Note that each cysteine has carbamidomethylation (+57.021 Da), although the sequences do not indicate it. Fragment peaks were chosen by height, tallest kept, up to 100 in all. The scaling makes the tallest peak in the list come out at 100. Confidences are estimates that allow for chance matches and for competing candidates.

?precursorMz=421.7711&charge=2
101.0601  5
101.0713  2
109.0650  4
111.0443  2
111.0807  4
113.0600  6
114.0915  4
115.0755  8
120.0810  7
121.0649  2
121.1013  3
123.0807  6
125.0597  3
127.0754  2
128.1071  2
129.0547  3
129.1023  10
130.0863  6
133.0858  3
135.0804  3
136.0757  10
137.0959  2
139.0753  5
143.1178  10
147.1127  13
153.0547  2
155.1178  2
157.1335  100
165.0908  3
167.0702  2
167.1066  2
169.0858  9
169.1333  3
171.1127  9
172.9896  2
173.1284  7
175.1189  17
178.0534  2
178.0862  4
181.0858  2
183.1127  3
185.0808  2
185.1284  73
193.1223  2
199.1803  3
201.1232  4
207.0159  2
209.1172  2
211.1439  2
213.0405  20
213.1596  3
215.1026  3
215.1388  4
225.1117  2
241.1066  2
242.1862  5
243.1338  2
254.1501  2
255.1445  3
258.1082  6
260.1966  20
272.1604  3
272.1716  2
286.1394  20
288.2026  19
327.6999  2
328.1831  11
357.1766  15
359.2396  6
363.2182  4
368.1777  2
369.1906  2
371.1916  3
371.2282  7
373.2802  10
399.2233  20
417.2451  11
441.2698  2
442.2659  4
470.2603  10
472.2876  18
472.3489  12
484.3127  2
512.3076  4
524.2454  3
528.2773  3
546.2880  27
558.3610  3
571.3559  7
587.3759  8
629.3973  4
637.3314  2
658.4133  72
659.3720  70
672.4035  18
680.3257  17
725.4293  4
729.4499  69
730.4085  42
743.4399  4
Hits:
* LAADVILK (prob. 0.99)
Share of listed intensity explained: 48%
Cleavages seen: 7 of 7
Species: Homo sapiens
Observed mass: 841.528 Da
Fragment ions:
129.1023 → y1-H2O
130.0863 → y1-NH3
147.1127 → y1
157.1335 → a2
185.1284 → b2
242.1862 → y2-H2O
258.1082 → int. AAD
260.1966 → y2
286.1394 → int. ADV
357.1766 → int. AADV
371.1916 → b4
373.2802 → y3
399.2233 → int. ADVI
441.2698 → int. DVIL
442.2659 → a5
470.2603 → b5
472.3489 → y4
587.3759 → y5
658.4133 → y6
729.4499 → y7

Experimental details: The sample was obtained from Homo sapiens. Experimental condition: strain: U2OS; material: cell lysate pull-down (bound fraction); extract: nanotrap immunoprecipitation. The protein sample was treated with trypsin for digestion. The measurements were made on Q Exactive HF. Fragments with a clear isotope pattern were recalculated as singly charged ions.